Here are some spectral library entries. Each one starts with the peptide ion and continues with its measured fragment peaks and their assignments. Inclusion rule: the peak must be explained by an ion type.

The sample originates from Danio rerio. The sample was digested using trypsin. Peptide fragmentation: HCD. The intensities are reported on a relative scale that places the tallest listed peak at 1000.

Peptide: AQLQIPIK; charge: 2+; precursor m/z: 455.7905
(101.071, 73) imm Q
(129.103, 140) y1-18
(130.087, 107) y1-17
(147.113, 307) y1
(172.109, 58) a2
(183.077, 353) b2-17
(183.150, 165) int(IP-28)
(200.104, 557) b2
(211.145, 153) int(IP)
(214.155, 55) int(QL-28)
(242.151, 261) int(QL)
(242.187, 13) y2-18
(260.198, 59) y2
(296.161, 11) b3-17
(313.188, 57) b3
(324.229, 11) int(IPI)
(339.203, 14) int(QIP)
(339.240, 37) y3-18
(355.235, 38) int(LQI)
(357.251, 1000) y3
(424.219, 21) b4-17
(441.247, 28) b4
(452.288, 21) int(LQIP)
(470.335, 199) y4
(581.368, 93) y5-17
(598.394, 131) y5
(711.479, 524) y6
(822.512, 182) y7-17
(839.535, 16) y7
Estimated confidence: confident

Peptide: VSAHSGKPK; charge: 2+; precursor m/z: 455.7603
(110.072, 850) imm H
(129.103, 730) y1-18
(147.113, 135) y1
(159.114, 199) a2
(169.098, 203) b2-18
(181.110, 113) int(AH-28)
(187.109, 219) b2
(209.104, 307) int(AH)
(225.099, 163) int(HS)
(226.156, 298) y2-18
(240.135, 167) b3-18
(244.167, 767) y2
(273.158, 62) int(SGK)
(278.127, 68) int(SAH-18)
(296.137, 176) int(SAH)
(318.186, 478) y6-18(2+)
(327.191, 1000) y6(2+)
(353.705, 188) y7-18(2+)
(362.710, 372) y7(2+)
(367.210, 200) a4
(383.168, 86) int(SAHS)
(395.204, 192) b4
(397.220, 336) y8-18(2+)
(406.226, 729) y8(2+)
(410.217, 240) int(HSGK)
(429.283, 153) y4
(446.754, 326) precursor-18(2+)
(482.239, 115) b5
(498.305, 177) y5-18
(516.315, 871) y5
(635.365, 96) y6-18
(649.344, 111) b7-18
(653.375, 314) y6
(667.358, 181) b7
(724.413, 335) y7
(811.447, 297) y8
Estimated confidence: confident

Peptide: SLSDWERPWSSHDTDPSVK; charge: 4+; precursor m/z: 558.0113
(157.061, 35) int(SS-18)
(157.097, 12) int(PS-28)
(159.092, 104) imm W
(167.082, 32) int(PS-18)
(173.129, 1000) a2
(175.072, 26) int(SS)
(185.093, 35) int(PS)
(189.087, 26) int(DT-28)
(199.072, 12) int(DT-18)
(201.124, 125) b2
(203.067, 24) int(SD)
(217.083, 14) int(DT)
(225.099, 14) int(SH)
(228.171, 12) y2-18
(246.182, 72) y2
(253.094, 25) int(HD)
(266.151, 46) int(PSV-18)
(284.139, 13) int(PW)
(284.161, 30) int(PSV)
(300.120, 25) int(DPS)
(333.214, 36) y3
(412.257, 43) y4-18
(430.267, 455) y4
(449.718, 38) y8(2+)
(469.169, 47) int(HDTD)
(609.622, 26) y15(3+)
(620.780, 40) y11-18(2+)
(646.344, 38) y6
(647.964, 15) y16(3+)
(676.975, 84) y17(3+)
(756.368, 17) y13(2+)
(761.370, 80) y7
(820.888, 18) y14(2+)
(898.426, 22) y8
(913.929, 28) y15(2+)
(985.453, 14) y9
(1072.493, 14) y10
Estimated confidence: confident

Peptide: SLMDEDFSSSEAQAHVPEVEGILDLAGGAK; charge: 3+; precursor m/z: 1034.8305
(218.151, 43) y2
(275.173, 50) y3
(308.173, 48) int(AHV)
(326.172, 51) int(VPE)
(332.165, 57) b3
(332.194, 180) y4
(337.162, 33) int(QAH)
(360.103, 137) int(DED)
(360.160, 38) int(LMD)
(376.119, 91) int(MDE)
(403.231, 140) y5
(408.200, 32) int(AQAH)
(447.192, 89) b4
(491.146, 163) int(MDED)
(507.176, 43) int(DEDF)
(516.316, 230) y6
(576.240, 29) b5
(631.343, 129) y7
(684.873, 32) y14(2+)
(685.375, 42) y14(2+) iso1
(691.262, 65) b6
(744.425, 122) y8
(802.944, 34) y16(2+)
(857.515, 40) y9
(914.532, 154) y10
(1043.579, 75) y11
(1046.042, 55) y21(2+)
(1046.550, 80) y21(2+) iso1
(1089.559, 38) y22(2+)
(1133.079, 119) y23(2+)
(1133.573, 256) y23(2+) iso1
(1142.647, 62) y12
(1206.616, 58) y24(2+)
(1264.115, 41) y25(2+)
(1368.743, 924) y14
(1369.744, 1000) y14 iso1
(1467.812, 132) y15
(1468.812, 157) y15 iso1
(1604.871, 104) y16
(1605.869, 114) y16 iso1
(1675.909, 37) y17
(1676.914, 68) y17 iso1
Estimated confidence: confident